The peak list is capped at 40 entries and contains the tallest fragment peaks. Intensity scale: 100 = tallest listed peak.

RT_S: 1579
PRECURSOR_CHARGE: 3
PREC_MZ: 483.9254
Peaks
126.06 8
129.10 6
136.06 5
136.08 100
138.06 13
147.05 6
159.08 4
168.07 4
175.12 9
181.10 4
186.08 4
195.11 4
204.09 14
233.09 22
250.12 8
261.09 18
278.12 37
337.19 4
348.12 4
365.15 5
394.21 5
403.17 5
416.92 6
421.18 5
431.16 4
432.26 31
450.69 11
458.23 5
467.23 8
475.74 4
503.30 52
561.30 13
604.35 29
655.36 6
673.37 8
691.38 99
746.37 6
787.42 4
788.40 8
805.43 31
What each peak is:
ion	m/z
b2	159.08
Match: TGGAILTQHAESHK (possible)

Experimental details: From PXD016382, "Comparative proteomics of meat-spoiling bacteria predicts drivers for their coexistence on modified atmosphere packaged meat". Recorded for this sample: material: bacterial cells; medium: meat simulation medium; time: exponential growth phase. Proteins were digested with trypsin. Tandem mass spectra were obtained on Q Exactive HF-X by means of HCD fragmentation.